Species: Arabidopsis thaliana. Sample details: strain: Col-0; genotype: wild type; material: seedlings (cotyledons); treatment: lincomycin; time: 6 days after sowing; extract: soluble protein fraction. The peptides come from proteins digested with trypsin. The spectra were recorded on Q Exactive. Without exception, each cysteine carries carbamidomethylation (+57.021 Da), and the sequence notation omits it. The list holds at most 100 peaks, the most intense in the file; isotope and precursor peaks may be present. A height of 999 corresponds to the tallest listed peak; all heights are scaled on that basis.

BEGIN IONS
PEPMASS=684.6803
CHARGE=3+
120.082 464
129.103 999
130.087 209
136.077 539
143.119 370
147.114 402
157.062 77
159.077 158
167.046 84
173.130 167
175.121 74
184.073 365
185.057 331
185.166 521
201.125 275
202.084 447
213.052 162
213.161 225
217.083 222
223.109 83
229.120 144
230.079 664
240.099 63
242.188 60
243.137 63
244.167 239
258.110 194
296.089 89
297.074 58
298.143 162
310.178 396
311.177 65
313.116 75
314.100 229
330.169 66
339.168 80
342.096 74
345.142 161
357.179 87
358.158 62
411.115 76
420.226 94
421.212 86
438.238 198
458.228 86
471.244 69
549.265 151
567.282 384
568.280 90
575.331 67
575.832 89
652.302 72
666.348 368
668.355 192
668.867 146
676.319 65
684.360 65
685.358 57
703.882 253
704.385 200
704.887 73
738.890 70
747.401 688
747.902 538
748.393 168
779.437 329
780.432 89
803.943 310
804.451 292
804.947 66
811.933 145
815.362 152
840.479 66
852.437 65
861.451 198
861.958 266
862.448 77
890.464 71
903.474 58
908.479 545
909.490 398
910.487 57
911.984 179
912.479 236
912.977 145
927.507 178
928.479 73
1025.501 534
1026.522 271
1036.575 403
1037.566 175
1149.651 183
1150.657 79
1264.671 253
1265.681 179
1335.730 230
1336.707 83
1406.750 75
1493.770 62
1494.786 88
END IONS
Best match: NDTDLSAADLKELVEQYK 0.99
Mods: none
Formula: C88H142N22O34
Share of listed intensity explained: 75%
Cleavages seen: 16 of 17
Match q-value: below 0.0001
Precursor neutral mass: 2051.019 Da
Residues the ladder does not order: N1-D2
What each peak is:
y1-H2O	129.103
y1-NH3	130.087
Y immonium	136.077
y1	147.114
int(SA)	159.077
int(LS-CO)	173.130
int(LV-CO)	185.166
int(LS)	201.125
a2	202.084
b2-NH3	213.052
int(LV)	213.161
int(DT)	217.083
int(DL)	229.120
b2	230.079
int(EQ-H2O)	240.099
int(LK)	242.188
int(EL)	243.137
int(EQ)	258.110
y2	310.178
b3-H2O	313.116
b3-NH3	314.100
int(TDL)	330.169
int(VEQ-H2O)	339.168
int(SAAD)	345.142
int(VEQ)	357.179
y3-H2O	420.226
y3-NH3	421.212
y3	438.238
y4-H2O	549.265
y4	567.282
y4 isotope	568.280
y9(2+)	575.331
y9(2+) isotope	575.832
y5	666.348
y11(2+)	668.355
y12(2+)	703.882
y12(2+) isotope	704.385
y12(2+) 2nd isotope	704.887
y13-NH3(2+)	738.890
y13(2+)	747.401
y13(2+) isotope	747.902
y6	779.437
y14(2+)	803.943
y14(2+) isotope	804.451
y14(2+) 2nd isotope	804.947
y15-H2O(2+)	852.437
y15(2+)	861.451
y15(2+) isotope	861.958
y7-H2O	890.464
y16-NH3(2+)	903.474
y7	908.479
y7 isotope	909.490
y7 2nd isotope	910.487
y16(2+)	911.984
y16(2+) isotope	912.479
y16(2+) 2nd isotope	912.977
p(2+)	1026.522
y8	1036.575
y9	1149.651
y9 isotope	1150.657
y10	1264.671
y10 isotope	1265.681
y11	1335.730
y12	1406.750
y13	1493.770
y13 isotope	1494.786